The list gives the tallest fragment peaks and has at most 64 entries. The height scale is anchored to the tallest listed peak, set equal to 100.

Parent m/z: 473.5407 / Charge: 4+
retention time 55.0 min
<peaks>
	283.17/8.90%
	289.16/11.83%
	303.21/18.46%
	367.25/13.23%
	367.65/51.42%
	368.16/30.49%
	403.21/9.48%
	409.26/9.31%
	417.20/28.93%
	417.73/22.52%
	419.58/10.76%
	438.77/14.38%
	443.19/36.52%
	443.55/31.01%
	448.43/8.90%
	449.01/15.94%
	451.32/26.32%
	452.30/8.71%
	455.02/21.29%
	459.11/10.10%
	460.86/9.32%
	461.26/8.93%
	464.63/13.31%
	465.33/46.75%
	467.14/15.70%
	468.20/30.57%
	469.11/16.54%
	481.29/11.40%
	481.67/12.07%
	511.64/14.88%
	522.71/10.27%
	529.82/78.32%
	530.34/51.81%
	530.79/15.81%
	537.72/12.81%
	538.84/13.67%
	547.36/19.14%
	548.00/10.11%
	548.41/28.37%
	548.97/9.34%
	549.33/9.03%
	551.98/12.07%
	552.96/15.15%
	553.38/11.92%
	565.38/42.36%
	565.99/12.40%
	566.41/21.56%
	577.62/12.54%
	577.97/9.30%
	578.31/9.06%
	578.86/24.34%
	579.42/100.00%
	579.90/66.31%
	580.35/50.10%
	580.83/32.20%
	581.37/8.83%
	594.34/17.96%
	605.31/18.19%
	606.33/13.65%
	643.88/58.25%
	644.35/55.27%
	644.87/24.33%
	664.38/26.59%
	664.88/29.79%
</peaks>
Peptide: [+304.2071]-YHEVLQLRPK[+304.2071]
Estimated confidence: high, 99%
Modifications: a TMTpro tag on the N-terminus and a TMTpro tag on K10
Formula: C75[13C]14H145N19[15N]4O21
Error: +0.0 ppm
Matched intensity: 28%
Cleavages seen: 7 of 9
Observed mass: 1890.134 Da
Residues whose order the peaks leave open: L5-L7
Annotation:
579.42,y7(2+)
529.82,y6(2+)
643.88,y8(2+)
367.65,b3(2+)
468.20,b1
548.41,y2
451.32,y1
605.31,b2
594.34,b7(2+)
452.30,y1 iso1

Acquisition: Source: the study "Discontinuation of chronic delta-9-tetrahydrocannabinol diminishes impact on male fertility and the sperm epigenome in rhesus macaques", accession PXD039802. Source organism: Macaca mulatta. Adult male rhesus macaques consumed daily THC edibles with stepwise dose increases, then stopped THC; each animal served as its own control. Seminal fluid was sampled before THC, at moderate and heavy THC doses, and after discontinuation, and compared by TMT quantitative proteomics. Cleaved with trypsin. Analysis was carried out on Orbitrap Fusion. Fragment m/z values are accurate only to about 0.5.